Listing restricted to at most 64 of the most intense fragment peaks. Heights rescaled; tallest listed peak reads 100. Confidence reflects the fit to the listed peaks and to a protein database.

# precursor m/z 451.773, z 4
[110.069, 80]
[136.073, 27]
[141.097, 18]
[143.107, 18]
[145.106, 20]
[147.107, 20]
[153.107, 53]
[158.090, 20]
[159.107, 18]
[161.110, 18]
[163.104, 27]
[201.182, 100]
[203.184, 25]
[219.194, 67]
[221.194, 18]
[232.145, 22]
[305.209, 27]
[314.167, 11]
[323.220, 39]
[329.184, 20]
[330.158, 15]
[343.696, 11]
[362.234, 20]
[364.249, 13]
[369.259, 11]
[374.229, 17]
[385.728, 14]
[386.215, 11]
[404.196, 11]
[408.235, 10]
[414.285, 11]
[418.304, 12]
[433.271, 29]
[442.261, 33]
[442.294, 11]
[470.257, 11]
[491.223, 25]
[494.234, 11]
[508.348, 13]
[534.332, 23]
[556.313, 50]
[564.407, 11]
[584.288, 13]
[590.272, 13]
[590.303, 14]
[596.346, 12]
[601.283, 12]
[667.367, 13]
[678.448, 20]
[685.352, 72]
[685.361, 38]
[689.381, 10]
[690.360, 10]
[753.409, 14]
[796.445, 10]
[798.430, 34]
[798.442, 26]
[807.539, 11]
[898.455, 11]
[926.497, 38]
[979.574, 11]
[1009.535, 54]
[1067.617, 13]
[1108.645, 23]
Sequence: [+304.2054]-HNEIQTVNIK[+304.2054]
Confidence in the match: 0.98
PTMs: an iTRAQ 8-plex tag on the N-terminus and an iTRAQ 8-plex tag on K10
Formula: C65[13C]14H134N22[15N]2O23
Share of listed intensity explained: 23%
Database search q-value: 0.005
From protein: Coatomer subunit beta' (Ahy_A07g037365, A0A445CII9)
Residues: 364-373
Species: Arachis hypogaea
Peak identities: 110.069 [imm(H)]; 1009.535 [b6-H2O+]; 556.313 [b2+]; 685.361 [b3+]; 926.497 [b5+]; 798.442 [b4+]; 678.448 [y3+]; 329.184 [QTV internal]; 414.285 [a1+]; 564.407 [y2+]

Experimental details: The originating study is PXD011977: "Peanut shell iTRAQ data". This sample is of Arachis hypogaea origin. Proteolysis: trypsin. The measurements were made on TripleTOF 5600.